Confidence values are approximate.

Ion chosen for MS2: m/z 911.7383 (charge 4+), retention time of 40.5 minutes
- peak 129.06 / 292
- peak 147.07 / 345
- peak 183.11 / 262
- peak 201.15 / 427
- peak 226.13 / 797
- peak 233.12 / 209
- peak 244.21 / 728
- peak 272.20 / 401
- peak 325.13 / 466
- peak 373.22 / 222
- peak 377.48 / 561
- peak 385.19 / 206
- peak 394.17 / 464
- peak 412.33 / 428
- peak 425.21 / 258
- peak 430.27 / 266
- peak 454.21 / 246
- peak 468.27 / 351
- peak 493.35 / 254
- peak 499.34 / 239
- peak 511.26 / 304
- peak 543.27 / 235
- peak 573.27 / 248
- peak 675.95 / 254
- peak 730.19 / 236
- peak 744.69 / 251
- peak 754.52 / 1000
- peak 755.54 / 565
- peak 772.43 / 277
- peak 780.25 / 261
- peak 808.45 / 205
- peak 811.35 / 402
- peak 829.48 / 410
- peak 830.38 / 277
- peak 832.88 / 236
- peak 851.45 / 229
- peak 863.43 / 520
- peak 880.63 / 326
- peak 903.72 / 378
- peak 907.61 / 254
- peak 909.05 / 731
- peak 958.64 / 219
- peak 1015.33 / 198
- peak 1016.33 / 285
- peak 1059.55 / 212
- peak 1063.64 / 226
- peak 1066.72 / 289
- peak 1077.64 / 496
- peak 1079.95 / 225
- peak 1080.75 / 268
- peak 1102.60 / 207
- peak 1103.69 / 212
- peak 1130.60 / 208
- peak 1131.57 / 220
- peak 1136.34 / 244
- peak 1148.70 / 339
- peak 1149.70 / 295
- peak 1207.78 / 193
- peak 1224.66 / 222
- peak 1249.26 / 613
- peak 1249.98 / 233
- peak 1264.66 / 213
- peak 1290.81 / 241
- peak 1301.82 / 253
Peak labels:
147.07 y1 +K
244.21 y2 +P
430.27 y4 +SV
754.52 y7 +PQV
880.63 y17++
909.05 y18++ +G
1015.33 y20++ +LV
1079.95 y21++ +E
1136.34 y22++ +I
832.88 y24+++ +PQ
201.15 b2 +AE
272.20 b3 +A
543.27 b6 +EAA
772.43 b9 +TGA
829.48 b10 +G
1077.64 b12 +FT
808.45 b17++
226.13 y2-H2O
412.33 y4-H2O
183.11 b2-H2O
454.21 b5-H2O
1059.55 b12-H2O
1130.60 b13-H2O
373.22 a4
1148.70 b13 or y35+++
907.61 prec-H2O++++
755.54 y7 isotope
830.38 b10 isotope
Assignment: AEAEAATGAGFTAPQIELVGPRLPSAEVGVPQVSVPK (prob. 45%); else AEAEAATGAGFTAPQLELVGPRLPSAEVGVPQVSVPK (prob. 45%)

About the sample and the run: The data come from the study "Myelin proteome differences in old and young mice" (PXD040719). Origin (species): Mus musculus. Sample conditions: strain: C57BL/6J; material: sciatic nerve myelin fraction (pooled nerves); extract: myelin isolated by sucrose gradient ultracentrifugation. The peptides result from digestion with trypsin. The spectra come from Orbitrap Fusion Lumos, and fragmentation was by HCD. Low-resolution MS/MS; allow 0.5 m/z on fragment masses.